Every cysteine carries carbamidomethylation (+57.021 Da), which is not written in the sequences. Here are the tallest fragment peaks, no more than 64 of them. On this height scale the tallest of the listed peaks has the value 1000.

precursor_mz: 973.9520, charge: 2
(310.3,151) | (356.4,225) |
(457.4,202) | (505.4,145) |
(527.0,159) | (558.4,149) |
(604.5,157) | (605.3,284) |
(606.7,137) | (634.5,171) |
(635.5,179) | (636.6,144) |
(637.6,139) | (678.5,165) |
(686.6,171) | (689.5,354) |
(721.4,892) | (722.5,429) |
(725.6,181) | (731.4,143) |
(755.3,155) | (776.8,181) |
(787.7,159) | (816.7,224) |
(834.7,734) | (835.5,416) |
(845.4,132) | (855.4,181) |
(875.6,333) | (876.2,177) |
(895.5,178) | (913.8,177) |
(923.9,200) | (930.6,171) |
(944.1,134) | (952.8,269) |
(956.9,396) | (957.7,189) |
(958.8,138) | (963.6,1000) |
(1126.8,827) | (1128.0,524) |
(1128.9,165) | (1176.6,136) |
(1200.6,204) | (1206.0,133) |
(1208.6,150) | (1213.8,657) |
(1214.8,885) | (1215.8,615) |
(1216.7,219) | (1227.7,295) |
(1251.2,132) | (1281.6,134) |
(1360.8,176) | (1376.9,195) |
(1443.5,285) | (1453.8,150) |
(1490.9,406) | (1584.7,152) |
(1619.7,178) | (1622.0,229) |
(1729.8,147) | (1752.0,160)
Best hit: TPEEGGYSYEISEKTTR, 0.99
Mods: none
Elemental formula: C83H127N21O33
Bonds covered: 10 of 16
Protein: Microtubule-associated protein 1B (Map1b, P14873)
Neutral mass: 1945.889 Da
Order not shown by the fragments: P2-E4, K14-R17
Peak annotations:
(310.3,151) "b3-H2O" | (356.4,225) "unassigned" |
(457.4,202) "b4" | (505.4,145) "y4" |
(527.0,159) "unassigned" | (558.4,149) "unassigned" |
(604.5,157) "unassigned" | (605.3,284) "unassigned" |
(606.7,137) "unassigned" | (634.5,171) "y5" |
(635.5,179) "unassigned" | (636.6,144) "unassigned" |
(637.6,139) "unassigned" | (678.5,165) "unassigned" |
(686.6,171) "unassigned" | (689.5,354) "unassigned" |
(721.4,892) "y6" | (722.5,429) "y6 M+1" |
(725.6,181) "unassigned" | (731.4,143) "unassigned" |
(755.3,155) "unassigned" | (776.8,181) "unassigned" |
(787.7,159) "unassigned" | (816.7,224) "y7-H2O" |
(834.7,734) "y7" | (835.5,416) "unassigned" |
(845.4,132) "unassigned" | (855.4,181) "unassigned" |
(875.6,333) "unassigned" | (876.2,177) "unassigned" |
(895.5,178) "unassigned" | (913.8,177) "unassigned" |
(923.9,200) "y16++" | (930.6,171) "unassigned" |
(944.1,134) "unassigned" | (952.8,269) "unassigned" |
(956.9,396) "unassigned" | (957.7,189) "unassigned" |
(958.8,138) "unassigned" | (963.6,1000) "y8" |
(1126.8,827) "y9" | (1128.0,524) "unassigned" |
(1128.9,165) "unassigned" | (1176.6,136) "unassigned" |
(1200.6,204) "unassigned" | (1206.0,133) "unassigned" |
(1208.6,150) "b11-H2O" | (1213.8,657) "y10" |
(1214.8,885) "unassigned" | (1215.8,615) "unassigned" |
(1216.7,219) "unassigned" | (1227.7,295) "unassigned" |
(1251.2,132) "unassigned" | (1281.6,134) "unassigned" |
(1360.8,176) "unassigned" | (1376.9,195) "y11" |
(1443.5,285) "unassigned" | (1453.8,150) "unassigned" |
(1490.9,406) "y13" | (1584.7,152) "unassigned" |
(1619.7,178) "unassigned" | (1622.0,229) "unassigned" |
(1729.8,147) "unassigned" | (1752.0,160) "unassigned"

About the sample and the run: The biological source of the sample is Mus musculus. The study identifies proteins that co-purify with PDZD8 in mouse Neuro2A neuroblastoma cells. FLAG-PDZD8 complexes were immunopurified from cells stably expressing FLAG-PDZD8 or a control vector, separated by SDS-PAGE, and analysed by shotgun proteomics. Peptides found in the control were subtracted from those in the FLAG-PDZD8 sample. Sample conditions: strain: Neuro2A; material: cells; extract: anti-FLAG immunoprecipitate, SDS-PAGE gel. enzyme=trypsin. MS used: LTQ Orbitrap. Fragments were measured at unit resolution, so match them within 0.5 m/z.